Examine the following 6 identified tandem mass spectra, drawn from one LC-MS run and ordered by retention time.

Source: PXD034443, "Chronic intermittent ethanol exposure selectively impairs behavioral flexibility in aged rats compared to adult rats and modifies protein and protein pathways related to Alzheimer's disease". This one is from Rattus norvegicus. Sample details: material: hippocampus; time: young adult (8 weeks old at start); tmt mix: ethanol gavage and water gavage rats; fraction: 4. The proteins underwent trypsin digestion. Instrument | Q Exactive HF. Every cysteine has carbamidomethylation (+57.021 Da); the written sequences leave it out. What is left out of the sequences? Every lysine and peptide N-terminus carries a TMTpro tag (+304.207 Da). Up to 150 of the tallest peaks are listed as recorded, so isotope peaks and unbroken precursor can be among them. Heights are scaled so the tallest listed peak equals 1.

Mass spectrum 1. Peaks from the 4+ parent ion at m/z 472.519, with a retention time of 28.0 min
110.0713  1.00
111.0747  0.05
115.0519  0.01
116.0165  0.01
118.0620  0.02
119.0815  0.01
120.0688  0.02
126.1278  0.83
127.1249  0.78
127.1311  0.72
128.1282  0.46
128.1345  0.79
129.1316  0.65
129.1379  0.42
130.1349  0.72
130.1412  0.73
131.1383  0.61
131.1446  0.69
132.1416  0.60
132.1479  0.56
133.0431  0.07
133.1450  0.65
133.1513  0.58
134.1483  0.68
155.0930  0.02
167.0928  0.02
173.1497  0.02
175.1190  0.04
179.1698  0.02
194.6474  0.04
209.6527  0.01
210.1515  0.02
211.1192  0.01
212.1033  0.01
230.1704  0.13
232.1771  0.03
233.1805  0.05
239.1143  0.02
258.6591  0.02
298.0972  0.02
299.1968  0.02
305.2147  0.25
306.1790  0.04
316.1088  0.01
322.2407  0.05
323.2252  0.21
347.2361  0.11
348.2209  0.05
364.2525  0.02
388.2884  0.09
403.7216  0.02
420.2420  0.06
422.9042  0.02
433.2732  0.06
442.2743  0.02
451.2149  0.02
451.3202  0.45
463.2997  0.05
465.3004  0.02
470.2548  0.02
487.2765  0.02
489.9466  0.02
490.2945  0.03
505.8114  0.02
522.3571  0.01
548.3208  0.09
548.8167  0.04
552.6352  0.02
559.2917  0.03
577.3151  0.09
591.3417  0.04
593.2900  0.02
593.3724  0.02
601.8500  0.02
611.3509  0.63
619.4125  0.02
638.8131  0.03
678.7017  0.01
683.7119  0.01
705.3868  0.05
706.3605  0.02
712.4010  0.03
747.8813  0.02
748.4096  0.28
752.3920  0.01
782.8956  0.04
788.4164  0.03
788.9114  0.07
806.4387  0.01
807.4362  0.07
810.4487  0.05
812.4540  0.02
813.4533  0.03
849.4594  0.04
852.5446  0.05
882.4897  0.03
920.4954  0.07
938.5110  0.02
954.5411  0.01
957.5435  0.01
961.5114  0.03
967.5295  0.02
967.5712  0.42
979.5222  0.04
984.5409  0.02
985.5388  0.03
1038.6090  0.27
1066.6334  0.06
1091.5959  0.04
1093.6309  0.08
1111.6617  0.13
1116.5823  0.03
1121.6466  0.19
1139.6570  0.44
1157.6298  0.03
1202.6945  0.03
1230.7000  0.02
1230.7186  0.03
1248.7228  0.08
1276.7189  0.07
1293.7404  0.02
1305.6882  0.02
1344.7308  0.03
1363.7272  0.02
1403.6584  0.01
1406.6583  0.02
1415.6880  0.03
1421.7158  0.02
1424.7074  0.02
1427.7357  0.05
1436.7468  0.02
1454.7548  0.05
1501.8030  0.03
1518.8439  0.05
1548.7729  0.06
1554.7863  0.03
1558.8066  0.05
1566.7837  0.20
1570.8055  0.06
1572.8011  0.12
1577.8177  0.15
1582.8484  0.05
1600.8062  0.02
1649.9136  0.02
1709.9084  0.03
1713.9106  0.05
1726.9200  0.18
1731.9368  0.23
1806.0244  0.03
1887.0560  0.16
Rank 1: DKDATHCK
Chance of being right: 99%
Modifications: only the fixed ones; Protein: RUN and FYVE domain containing 2 (Rufy2, A0A0G2K4D6); Organism: Rattus norvegicus; Order not fixed by the main ion series: none
Peaks accounted for:
| m/z | ion |
|---|---|
| 110.0713 | immonium H |
| 111.0747 | immonium H 13C |
| 126.1278 | tag reporter |
| 127.1249 | tag reporter |
| 127.1311 | tag reporter |
| 128.1282 | tag reporter |
| 128.1345 | tag reporter |
| 129.1316 | tag reporter |
| 129.1379 | tag reporter |
| 130.1349 | tag reporter |
| 130.1412 | tag reporter |
| 131.1383 | tag reporter |
| 131.1446 | tag reporter |
| 132.1416 | tag reporter |
| 132.1479 | tag reporter |
| 133.0431 | immonium C(cam) |
| 133.1450 | tag reporter |
| 133.1513 | tag reporter |
| 134.1483 | tag reporter |
| 211.1192 | int. TH-CO |
| 239.1143 | int. TH |
| 298.0972 | int. HC |
| 305.2147 | intact tag |
| 306.1790 | y2++ |
| 420.2420 | b1 |
| 451.3202 | y1 |
| 489.9466 | y7+++ |
| 611.3509 | y2 |
| 748.4096 | y3 |
| 849.4594 | y4 |
| 852.5446 | b2 |
| 920.4954 | y5 |
| 967.5712 | b3 |
| 1038.6090 | b4 |
| 1111.6617 | a5 |
| 1121.6466 | b5-H2O |
| 1139.6570 | b5 |
| 1248.7228 | a6 |
| 1276.7189 | b6 |
| 1436.7468 | b7 |
| 1887.0560 | prec |

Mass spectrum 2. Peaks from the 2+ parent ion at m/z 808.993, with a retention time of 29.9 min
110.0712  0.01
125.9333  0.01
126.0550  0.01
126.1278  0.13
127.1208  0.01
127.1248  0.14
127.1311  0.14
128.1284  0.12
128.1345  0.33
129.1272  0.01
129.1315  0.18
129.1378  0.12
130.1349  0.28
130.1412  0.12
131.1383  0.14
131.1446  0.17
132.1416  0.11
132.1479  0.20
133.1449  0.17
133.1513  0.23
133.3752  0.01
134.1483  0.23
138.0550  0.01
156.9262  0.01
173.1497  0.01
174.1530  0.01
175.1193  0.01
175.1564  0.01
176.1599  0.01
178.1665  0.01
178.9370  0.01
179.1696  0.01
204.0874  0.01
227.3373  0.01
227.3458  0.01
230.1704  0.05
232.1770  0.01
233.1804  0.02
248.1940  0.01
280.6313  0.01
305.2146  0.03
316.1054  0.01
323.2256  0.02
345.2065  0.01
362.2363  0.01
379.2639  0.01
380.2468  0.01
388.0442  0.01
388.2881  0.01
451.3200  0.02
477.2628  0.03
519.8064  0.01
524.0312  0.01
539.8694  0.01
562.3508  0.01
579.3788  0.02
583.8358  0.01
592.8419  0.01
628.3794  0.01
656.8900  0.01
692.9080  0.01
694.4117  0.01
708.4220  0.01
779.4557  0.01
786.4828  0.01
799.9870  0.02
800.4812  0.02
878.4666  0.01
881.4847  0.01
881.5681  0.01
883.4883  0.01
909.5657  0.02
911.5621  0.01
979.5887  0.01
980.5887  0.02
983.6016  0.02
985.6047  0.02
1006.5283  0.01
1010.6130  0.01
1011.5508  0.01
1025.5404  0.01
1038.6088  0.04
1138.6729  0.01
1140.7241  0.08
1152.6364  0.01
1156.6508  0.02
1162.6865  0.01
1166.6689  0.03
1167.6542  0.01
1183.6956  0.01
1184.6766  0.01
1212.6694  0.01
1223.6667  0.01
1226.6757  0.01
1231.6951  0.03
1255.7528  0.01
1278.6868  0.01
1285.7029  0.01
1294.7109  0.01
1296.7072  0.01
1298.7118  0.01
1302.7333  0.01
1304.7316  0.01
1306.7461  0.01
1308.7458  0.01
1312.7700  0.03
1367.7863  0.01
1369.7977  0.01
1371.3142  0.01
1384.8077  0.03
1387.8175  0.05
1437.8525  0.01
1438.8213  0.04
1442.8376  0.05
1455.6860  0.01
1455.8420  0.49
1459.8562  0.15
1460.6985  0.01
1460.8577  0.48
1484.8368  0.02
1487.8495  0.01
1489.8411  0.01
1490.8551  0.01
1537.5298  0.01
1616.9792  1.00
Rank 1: GDKAGEK
Chance of being right: 90%
Modifications: only the fixed ones; Protein: Dual specificity calcium/calmodulin-dependent 3',5'-cyclic nucleotide phosphodiesterase 1C (Pde1c, Q63421); Organism: Rattus norvegicus; Order not fixed by the main ion series: A4-E6
Peaks accounted for:
| m/z | ion |
|---|---|
| 126.1278 | tag reporter |
| 127.1208 | tag reporter |
| 127.1248 | tag reporter |
| 127.1311 | tag reporter |
| 128.1284 | tag reporter |
| 128.1345 | tag reporter |
| 129.1272 | tag reporter |
| 129.1315 | tag reporter |
| 129.1378 | tag reporter |
| 130.1349 | tag reporter |
| 130.1412 | tag reporter |
| 131.1383 | tag reporter |
| 131.1446 | tag reporter |
| 132.1416 | tag reporter |
| 132.1479 | tag reporter |
| 133.1449 | tag reporter |
| 133.1513 | tag reporter |
| 134.1483 | tag reporter |
| 305.2146 | intact tag |
| 362.2363 | b1 |
| 451.3200 | y1 |
| 477.2628 | b2 |
| 562.3508 | y2-H2O |
| 583.8358 | b6++ |
| 628.3794 | y6++ |
| 708.4220 | y4 |
| 799.9870 | prec-H2O++ |
| 881.5681 | a3 |
| 909.5657 | b3 |
| 1138.6729 | a6 |
| 1140.7241 | y5 |
| 1166.6689 | b6 |
| 1255.7528 | y6 |
| 1616.9792 | prec |

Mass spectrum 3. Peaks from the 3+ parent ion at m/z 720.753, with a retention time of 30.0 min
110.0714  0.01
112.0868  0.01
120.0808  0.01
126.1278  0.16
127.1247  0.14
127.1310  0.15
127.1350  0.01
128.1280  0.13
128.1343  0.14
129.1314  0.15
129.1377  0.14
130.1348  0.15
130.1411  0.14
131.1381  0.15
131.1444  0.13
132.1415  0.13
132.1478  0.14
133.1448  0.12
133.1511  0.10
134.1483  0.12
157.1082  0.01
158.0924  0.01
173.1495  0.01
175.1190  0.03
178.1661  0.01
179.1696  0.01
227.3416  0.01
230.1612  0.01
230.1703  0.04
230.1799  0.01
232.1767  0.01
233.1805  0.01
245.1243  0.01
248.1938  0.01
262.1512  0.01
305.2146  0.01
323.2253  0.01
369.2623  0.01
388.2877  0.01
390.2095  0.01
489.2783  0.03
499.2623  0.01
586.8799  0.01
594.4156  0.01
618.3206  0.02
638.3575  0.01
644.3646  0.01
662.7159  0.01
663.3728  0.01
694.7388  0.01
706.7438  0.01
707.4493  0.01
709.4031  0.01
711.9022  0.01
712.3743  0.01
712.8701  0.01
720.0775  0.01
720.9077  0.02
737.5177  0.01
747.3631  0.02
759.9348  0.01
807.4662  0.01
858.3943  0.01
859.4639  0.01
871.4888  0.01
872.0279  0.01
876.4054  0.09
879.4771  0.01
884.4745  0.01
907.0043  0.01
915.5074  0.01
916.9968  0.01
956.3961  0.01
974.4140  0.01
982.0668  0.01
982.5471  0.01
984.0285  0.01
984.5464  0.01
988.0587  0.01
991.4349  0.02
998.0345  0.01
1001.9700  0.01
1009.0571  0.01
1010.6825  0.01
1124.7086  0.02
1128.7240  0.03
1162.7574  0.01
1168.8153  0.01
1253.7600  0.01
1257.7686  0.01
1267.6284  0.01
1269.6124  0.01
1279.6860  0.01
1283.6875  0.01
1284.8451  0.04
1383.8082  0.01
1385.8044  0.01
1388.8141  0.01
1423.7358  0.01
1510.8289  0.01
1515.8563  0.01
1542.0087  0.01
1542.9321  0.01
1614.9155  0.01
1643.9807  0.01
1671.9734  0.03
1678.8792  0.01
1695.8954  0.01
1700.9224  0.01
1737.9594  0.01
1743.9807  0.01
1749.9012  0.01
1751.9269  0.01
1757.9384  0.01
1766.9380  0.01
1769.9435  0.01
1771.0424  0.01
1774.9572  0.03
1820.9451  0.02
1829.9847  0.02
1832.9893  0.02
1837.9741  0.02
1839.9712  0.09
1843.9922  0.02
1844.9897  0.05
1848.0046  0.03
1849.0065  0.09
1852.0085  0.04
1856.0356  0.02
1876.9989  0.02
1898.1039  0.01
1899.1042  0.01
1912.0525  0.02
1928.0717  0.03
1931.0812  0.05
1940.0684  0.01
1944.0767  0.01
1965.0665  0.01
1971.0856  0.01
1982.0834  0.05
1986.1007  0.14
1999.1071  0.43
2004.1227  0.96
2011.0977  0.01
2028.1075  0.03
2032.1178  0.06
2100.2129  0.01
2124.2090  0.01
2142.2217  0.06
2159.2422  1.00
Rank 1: KKDEEEVQSR
Chance of being right: 90%
Modifications: only the fixed ones; Order not fixed by the main ion series: none
Peaks accounted for:
| m/z | ion |
|---|---|
| 112.0868 | immonium R-NH3 |
| 126.1278 | tag reporter |
| 127.1247 | tag reporter |
| 127.1310 | tag reporter |
| 127.1350 | tag reporter |
| 128.1280 | tag reporter |
| 128.1343 | tag reporter |
| 129.1314 | tag reporter |
| 129.1377 | tag reporter |
| 130.1348 | tag reporter |
| 130.1411 | tag reporter |
| 131.1381 | tag reporter |
| 131.1444 | tag reporter |
| 132.1415 | tag reporter |
| 132.1478 | tag reporter |
| 133.1448 | tag reporter |
| 133.1511 | tag reporter |
| 134.1483 | tag reporter |
| 157.1082 | y1-H2O |
| 158.0924 | y1-NH3 |
| 175.1190 | y1 |
| 245.1243 | y2-NH3 |
| 262.1512 | y2 |
| 305.2146 | intact tag |
| 369.2623 | b1++ |
| 390.2095 | y3 |
| 489.2783 | y4 |
| 618.3206 | y5 |
| 707.4493 | b4++ |
| 712.3743 | y9++ |
| 712.8701 | y9++ 13C |
| 737.5177 | b1 |
| 747.3631 | y6 |
| 858.3943 | y7-H2O |
| 876.4054 | y7 |
| 974.4140 | y8-NH3 |
| 991.4349 | y8 |
| 1284.8451 | b3 |
| 1423.7358 | y9 |
| 1542.9321 | b5 |
| 1643.9807 | a6 |
| 1671.9734 | b6 |
| 1771.0424 | b7 |

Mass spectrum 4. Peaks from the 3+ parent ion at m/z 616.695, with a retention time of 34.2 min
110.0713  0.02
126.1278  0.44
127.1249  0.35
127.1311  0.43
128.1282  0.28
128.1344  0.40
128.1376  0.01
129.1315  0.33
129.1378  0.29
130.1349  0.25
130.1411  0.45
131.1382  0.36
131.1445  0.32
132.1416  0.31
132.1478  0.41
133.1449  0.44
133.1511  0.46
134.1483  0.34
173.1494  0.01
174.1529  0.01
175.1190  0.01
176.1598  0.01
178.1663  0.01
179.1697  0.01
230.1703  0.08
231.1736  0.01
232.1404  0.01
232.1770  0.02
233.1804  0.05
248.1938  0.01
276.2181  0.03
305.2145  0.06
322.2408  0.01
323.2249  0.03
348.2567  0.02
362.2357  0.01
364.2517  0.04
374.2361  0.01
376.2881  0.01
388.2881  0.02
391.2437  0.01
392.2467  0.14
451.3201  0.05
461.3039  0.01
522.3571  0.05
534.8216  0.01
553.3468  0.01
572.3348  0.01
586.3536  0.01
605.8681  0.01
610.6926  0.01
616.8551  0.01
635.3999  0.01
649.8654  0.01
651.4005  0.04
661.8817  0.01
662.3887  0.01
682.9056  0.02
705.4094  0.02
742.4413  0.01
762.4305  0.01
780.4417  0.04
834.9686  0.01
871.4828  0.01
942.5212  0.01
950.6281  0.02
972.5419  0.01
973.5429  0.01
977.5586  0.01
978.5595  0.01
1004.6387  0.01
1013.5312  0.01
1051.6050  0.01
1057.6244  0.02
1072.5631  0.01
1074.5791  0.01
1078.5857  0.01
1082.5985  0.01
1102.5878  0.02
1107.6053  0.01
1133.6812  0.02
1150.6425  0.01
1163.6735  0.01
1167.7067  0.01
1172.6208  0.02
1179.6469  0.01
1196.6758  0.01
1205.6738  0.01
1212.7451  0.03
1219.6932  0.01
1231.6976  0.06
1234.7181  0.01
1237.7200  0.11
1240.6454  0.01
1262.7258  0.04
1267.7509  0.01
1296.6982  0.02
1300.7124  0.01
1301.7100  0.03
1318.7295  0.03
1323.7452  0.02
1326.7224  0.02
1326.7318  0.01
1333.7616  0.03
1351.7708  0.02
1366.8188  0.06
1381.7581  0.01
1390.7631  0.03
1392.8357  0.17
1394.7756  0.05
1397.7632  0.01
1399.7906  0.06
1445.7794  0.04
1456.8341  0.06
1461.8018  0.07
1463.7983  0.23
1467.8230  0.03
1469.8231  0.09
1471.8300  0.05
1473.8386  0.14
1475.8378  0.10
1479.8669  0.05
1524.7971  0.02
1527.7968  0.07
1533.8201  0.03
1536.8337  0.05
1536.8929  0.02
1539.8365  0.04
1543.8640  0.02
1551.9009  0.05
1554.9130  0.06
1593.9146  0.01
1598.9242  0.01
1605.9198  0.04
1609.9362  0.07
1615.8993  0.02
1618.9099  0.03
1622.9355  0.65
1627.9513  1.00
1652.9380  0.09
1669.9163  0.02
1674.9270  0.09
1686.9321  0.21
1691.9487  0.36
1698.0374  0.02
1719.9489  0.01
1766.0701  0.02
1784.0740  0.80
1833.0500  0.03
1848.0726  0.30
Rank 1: SPM(ox)KEEAK
Chance of being right: 90%
Modifications: oxidation on M3; Protein: Neurofilament heavy polypeptide (Nefh, P16884); Organism: Rattus norvegicus; Order not fixed by the main ion series: P2-M3
Peaks accounted for:
| m/z | ion |
|---|---|
| 126.1278 | tag reporter |
| 127.1249 | tag reporter |
| 127.1311 | tag reporter |
| 128.1282 | tag reporter |
| 128.1344 | tag reporter |
| 128.1376 | tag reporter |
| 129.1315 | tag reporter |
| 129.1378 | tag reporter |
| 130.1349 | tag reporter |
| 130.1411 | tag reporter |
| 131.1382 | tag reporter |
| 131.1445 | tag reporter |
| 132.1416 | tag reporter |
| 132.1478 | tag reporter |
| 133.1449 | tag reporter |
| 133.1511 | tag reporter |
| 134.1483 | tag reporter |
| 305.2145 | intact tag |
| 364.2517 | a1 |
| 392.2467 | b1 |
| 451.3201 | y1 |
| 461.3039 | a2 |
| 522.3571 | y2 |
| 534.8216 | b4++ |
| 572.3348 | b3-CH4SO |
| 610.6926 | prec-H2O+++ |
| 651.4005 | y3 |
| 762.4305 | y4-H2O |
| 780.4417 | y4 |
| 1004.6387 | b4-CH4SO |
| 1051.6050 | b4-NH3 |
| 1133.6812 | b5-CH4SO |
| 1212.7451 | y5 |
| 1262.7258 | b6-CH4SO |
| 1326.7224 | b6 |
| 1333.7616 | b7-CH4SO |
| 1392.8357 | y7-CH4SO |
| 1397.7632 | b7 |
| 1456.8341 | y7 |
| 1848.0726 | prec |

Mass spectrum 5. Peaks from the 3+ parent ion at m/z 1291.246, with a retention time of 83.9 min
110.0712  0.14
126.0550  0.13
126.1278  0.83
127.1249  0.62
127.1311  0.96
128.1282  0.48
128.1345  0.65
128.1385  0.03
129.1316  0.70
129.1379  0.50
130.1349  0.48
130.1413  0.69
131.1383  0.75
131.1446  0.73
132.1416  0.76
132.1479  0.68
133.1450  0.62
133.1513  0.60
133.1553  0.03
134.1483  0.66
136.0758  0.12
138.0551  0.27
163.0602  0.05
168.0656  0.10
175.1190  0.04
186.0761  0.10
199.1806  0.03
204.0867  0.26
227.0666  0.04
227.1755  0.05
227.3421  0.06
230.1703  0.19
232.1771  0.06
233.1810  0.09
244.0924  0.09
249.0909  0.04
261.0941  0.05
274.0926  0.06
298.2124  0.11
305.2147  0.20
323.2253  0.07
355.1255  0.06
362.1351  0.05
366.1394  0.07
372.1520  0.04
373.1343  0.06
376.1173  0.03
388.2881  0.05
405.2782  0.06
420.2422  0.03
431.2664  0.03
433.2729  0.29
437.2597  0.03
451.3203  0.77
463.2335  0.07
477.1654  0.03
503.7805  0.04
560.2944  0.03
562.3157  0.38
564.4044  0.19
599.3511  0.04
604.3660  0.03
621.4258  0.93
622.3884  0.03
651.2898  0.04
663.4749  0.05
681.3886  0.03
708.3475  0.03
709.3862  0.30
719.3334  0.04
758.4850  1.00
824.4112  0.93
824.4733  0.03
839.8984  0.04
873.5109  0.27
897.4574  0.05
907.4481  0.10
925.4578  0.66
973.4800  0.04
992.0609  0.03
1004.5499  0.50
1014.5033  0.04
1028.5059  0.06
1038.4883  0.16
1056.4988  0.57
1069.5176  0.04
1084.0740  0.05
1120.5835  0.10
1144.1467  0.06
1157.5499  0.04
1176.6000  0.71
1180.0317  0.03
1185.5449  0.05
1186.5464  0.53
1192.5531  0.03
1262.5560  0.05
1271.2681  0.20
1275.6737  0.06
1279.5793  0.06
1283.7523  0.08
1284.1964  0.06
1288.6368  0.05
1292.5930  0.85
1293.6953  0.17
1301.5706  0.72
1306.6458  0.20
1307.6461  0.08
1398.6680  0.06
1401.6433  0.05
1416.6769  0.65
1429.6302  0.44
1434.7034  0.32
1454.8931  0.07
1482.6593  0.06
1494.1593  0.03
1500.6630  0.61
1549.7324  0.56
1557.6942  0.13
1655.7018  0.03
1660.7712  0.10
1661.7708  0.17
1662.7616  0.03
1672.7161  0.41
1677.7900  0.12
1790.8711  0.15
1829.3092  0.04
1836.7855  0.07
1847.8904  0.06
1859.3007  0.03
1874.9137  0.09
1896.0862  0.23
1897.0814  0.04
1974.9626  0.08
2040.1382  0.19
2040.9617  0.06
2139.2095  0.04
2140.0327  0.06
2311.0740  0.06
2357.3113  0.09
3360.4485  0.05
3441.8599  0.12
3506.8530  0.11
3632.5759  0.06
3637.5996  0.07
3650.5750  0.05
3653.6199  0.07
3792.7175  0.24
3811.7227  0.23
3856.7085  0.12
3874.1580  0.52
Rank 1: QEFDTMEDQAGDYTM(ox)LQDQEGDMDHGLK
Chance of being right: 99%
Modifications: oxidation on M15; Order not fixed by the main ion series: D8-E20
Peaks accounted for:
| m/z | ion |
|---|---|
| 110.0712 | immonium H |
| 126.1278 | tag reporter |
| 127.1249 | tag reporter |
| 127.1311 | tag reporter |
| 128.1282 | tag reporter |
| 128.1345 | tag reporter |
| 128.1385 | tag reporter |
| 129.1316 | tag reporter |
| 129.1379 | tag reporter |
| 130.1349 | tag reporter |
| 130.1413 | tag reporter |
| 131.1383 | tag reporter |
| 131.1446 | tag reporter |
| 132.1416 | tag reporter |
| 132.1479 | tag reporter |
| 133.1450 | tag reporter |
| 133.1513 | tag reporter |
| 133.1553 | tag reporter |
| 134.1483 | tag reporter |
| 136.0758 | immonium Y |
| 244.0924 | int. DQ |
| 249.0909 | int. TM(ox) |
| 305.2147 | intact tag |
| 355.1255 | int. EDQ-H2O |
| 362.1351 | int. TME |
| 372.1520 | int. QDQ |
| 373.1343 | int. EDQ |
| 376.1173 | int. MED |
| 405.2782 | a1 |
| 433.2729 | b1 |
| 437.2597 | y5++ |
| 451.3203 | y1 |
| 477.1654 | int. DTME |
| 560.2944 | y7++ |
| 562.3157 | b2 |
| 564.4044 | y2 |
| 621.4258 | y3 |
| 681.3886 | a3 |
| 708.3475 | y10-H2O++ |
| 709.3862 | b3 |
| 758.4850 | y4 |
| 824.4112 | b4 |
| 873.5109 | y5 |
| 907.4481 | b5-H2O |
| 925.4578 | b5 |
| 1004.5499 | y6 |
| 1028.5059 | a6 |
| 1038.4883 | b6-H2O |
| 1056.4988 | b6 |
| 1157.5499 | a7 |
| 1176.6000 | y8 |
| 1185.5449 | b7 |
| 1416.6769 | y10-NH3 |
| 1655.7018 | y26++ |

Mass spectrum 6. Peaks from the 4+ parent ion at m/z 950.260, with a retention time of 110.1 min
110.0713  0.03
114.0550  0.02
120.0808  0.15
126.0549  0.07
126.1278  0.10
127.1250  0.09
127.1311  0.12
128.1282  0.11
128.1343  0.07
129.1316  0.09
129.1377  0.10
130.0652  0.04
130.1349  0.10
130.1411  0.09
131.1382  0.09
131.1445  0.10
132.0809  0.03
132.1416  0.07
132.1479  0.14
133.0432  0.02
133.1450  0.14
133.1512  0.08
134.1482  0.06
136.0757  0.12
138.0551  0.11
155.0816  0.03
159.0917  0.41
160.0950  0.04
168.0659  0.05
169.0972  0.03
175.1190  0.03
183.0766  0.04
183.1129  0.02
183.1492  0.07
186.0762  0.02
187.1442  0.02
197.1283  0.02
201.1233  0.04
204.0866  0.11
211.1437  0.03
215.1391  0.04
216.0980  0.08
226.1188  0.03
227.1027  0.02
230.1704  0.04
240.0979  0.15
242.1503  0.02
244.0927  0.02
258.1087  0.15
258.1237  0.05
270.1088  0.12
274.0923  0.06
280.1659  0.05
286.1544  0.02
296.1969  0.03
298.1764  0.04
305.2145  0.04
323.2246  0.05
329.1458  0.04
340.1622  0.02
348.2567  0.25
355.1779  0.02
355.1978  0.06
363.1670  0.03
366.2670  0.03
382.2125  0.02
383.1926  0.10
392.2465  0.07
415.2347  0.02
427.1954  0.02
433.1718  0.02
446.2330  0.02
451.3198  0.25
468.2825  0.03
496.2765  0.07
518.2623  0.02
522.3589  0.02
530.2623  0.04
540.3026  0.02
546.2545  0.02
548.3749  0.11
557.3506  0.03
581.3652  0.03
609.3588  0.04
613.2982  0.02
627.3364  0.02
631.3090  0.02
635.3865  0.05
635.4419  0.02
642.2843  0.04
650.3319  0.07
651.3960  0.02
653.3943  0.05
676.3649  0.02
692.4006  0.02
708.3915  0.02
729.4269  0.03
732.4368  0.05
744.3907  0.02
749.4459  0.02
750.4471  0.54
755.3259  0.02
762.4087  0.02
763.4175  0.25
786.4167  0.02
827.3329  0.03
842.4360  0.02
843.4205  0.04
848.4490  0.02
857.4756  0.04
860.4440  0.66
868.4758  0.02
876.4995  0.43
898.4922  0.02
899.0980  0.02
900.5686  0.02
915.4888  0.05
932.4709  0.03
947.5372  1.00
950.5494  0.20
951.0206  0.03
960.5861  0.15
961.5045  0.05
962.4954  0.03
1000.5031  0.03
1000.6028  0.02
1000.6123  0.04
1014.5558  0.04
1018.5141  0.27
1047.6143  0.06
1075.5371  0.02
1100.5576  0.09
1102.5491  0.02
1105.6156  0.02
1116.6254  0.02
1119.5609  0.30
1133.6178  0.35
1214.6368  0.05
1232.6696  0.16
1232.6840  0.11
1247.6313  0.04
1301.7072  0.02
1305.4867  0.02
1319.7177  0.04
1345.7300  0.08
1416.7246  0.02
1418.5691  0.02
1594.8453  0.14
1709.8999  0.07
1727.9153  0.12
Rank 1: TEDLIAWVSQFVTLYPGDILLTGTPPGVGMFR
Chance of being right: 99%
Modifications: only the fixed ones; Protein: Oxaloacetate tautomerase Fahd2a, mitochondrial (Fahd2a, B2RYW9); Organism: Rattus norvegicus; Order not fixed by the main ion series: T1-D3, Q10-F11, V12-Y15, P16-I19, G23-T24, P25-F31
Peaks accounted for:
| m/z | ion |
|---|---|
| 120.0808 | immonium F |
| 126.1278 | tag reporter |
| 127.1250 | tag reporter |
| 127.1311 | tag reporter |
| 128.1282 | tag reporter |
| 128.1343 | tag reporter |
| 129.1316 | tag reporter |
| 129.1377 | tag reporter |
| 130.1349 | tag reporter |
| 130.1411 | tag reporter |
| 131.1382 | tag reporter |
| 131.1445 | tag reporter |
| 132.1416 | tag reporter |
| 132.1479 | tag reporter |
| 133.1450 | tag reporter |
| 133.1512 | tag reporter |
| 134.1482 | tag reporter |
| 136.0757 | immonium Y |
| 155.0816 | int. PG |
| 159.0917 | immonium W |
| 160.0950 | immonium W 13C |
| 175.1190 | y1 |
| 183.1129 | int. VT-H2O |
| 187.1442 | int. TL-CO |
| 197.1283 | int. TL-H2O |
| 201.1233 | int. VT |
| 215.1391 | int. TL |
| 216.0980 | int. SQ |
| 258.1237 | int. AW |
| 270.1088 | int. PGD |
| 286.1544 | int. WV |
| 305.2145 | intact tag |
| 363.1670 | int. SQF |
| 383.1926 | int. PGDI |
| 433.1718 | int. YPGD |
| 496.2765 | int. PGDIL |
| 609.3588 | int. PGDILL |
| 650.3319 | b3 |
| 763.4175 | b4 |
| 843.4205 | y8-NH3 |
| 860.4440 | y8 |
| 876.4995 | b5 |
| 947.5372 | b6 |
| 1000.5031 | y10-H2O |
| 1018.5141 | y10 |
| 1105.6156 | a7 |
| 1119.5609 | y11 |
| 1133.6178 | b7 |
| 1214.6368 | y12-H2O |
| 1232.6840 | b8 |
| 1301.7072 | b9-H2O |
| 1319.7177 | b9 |
| 1345.7300 | y13 |
| 1594.8453 | b11 |
| 1709.8999 | y17-H2O |
| 1727.9153 | y17 |